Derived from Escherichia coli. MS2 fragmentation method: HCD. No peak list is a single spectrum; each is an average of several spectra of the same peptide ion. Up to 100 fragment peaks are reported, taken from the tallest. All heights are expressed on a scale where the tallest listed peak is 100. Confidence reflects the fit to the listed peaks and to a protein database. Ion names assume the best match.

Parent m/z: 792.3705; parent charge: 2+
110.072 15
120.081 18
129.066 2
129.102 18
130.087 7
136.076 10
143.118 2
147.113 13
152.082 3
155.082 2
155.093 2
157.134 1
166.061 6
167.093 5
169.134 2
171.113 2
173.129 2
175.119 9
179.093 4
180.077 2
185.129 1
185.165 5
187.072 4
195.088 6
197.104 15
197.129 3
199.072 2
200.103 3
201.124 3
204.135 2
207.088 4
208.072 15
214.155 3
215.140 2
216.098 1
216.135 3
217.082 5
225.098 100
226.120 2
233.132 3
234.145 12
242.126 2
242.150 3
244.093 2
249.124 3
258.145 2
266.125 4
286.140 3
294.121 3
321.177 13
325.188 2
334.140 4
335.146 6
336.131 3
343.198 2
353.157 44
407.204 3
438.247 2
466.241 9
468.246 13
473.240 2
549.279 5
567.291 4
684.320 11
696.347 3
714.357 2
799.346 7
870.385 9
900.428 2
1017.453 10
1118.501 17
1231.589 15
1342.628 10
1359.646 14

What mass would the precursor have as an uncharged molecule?
1582.726 Da, i.e. (m/z − 1.00728) × 2.

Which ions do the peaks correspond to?
147.113 → y_1 +K
234.145 → y_2 +S
321.177 → y_3 +S
468.246 → y_4 +F
684.320 → y_6 +SE
799.346 → y_7 +D
870.385 → y_8 +A
1017.453 → y_9 +F
1118.501 → y_10 +T
1231.589 → y_11 +L
1359.646 → y_12 +Q
225.098 → b_2 +SH
353.157 → b_3 +Q
466.241 → b_4 +L
567.291 → b_5 +T
714.357 → b_6 +F
900.428 → b_8 +AD
129.102 → y_1-H2O
130.087 → y_1-NH3
216.135 → y_2-H2O
1342.628 → y_12-NH3
207.088 → b_2-H2O
335.146 → b_3-H2O
336.131 → b_3-NH3
549.279 → b_5-H2O
696.347 → b_6-H2O
197.104 → a_2
438.247 → a_4
187.072 → int. AD
197.129 → int. LT-H2O
199.072 → int. SE-H2O
214.155 → int. QL-CO
215.140 → int. LT
217.082 → int. SE
242.150 → int. QL
249.124 → int. TF
266.125 → int. HQ
325.188 → int. QLT-H2O
334.140 → int. FAD
343.198 → int. QLT
110.072 → imm. H
120.081 → imm. F

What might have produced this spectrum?
SHQLTFADSEFSSK
Confidence: very high, 99%

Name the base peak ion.
The ion observed at m/z 225.098 is b_2. It represents the first 2 residues (SH), charge 1+.

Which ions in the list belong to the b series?
b2, b3, b4, b5, b6 and b8.

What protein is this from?
Transposase InsH for insertion sequence element IS5A (insH1, P0CE49), residues 2 to 15 (other genes whose proteins hold it: 17).

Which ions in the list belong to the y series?
y1, y2, y3, y4, y6, y7, y8, y9, y10, y11 and y12.